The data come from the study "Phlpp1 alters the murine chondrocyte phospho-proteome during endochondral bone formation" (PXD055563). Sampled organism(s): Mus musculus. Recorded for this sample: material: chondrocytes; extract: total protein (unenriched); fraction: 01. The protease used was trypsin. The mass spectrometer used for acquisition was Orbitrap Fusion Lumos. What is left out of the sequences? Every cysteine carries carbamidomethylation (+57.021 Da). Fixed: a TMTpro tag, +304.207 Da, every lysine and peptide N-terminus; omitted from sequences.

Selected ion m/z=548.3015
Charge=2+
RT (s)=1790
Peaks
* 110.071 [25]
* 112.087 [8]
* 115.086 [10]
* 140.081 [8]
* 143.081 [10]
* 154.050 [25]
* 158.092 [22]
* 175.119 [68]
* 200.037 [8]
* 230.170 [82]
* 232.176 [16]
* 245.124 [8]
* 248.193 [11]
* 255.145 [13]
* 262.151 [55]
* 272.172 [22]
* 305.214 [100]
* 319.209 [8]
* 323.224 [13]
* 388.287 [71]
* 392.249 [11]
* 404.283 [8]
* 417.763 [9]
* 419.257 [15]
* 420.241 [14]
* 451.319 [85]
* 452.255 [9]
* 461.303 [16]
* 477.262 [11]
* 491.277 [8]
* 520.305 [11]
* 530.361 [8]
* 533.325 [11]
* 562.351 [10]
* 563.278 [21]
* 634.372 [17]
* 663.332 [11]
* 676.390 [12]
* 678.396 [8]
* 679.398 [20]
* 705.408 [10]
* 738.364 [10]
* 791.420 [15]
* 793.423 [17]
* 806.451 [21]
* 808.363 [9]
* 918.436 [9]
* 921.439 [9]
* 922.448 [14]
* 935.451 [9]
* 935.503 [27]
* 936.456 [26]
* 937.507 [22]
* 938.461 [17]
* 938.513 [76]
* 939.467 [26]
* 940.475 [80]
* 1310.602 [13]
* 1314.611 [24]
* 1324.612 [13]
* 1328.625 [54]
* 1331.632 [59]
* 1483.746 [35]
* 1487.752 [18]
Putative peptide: VETAESR, 0.90
Precursor error: -0.7 ppm
Bond coverage: 6 of 6
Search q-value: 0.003
Protein: E3 ubiquitin-protein ligase BRE1A (Rnf20, Q5DTM8)
Position in protein: 257-263
Taxon: Mus musculus
Annotation: 175.119: y1, 262.151: y2, 563.278: y5, 404.283: b1, 533.325: b2, 634.372: b3, 705.408: b4, 158.092: y1-NH3, 245.124: y2-NH3, 112.087: Imm-R-NH3, 305.214: cleaved tag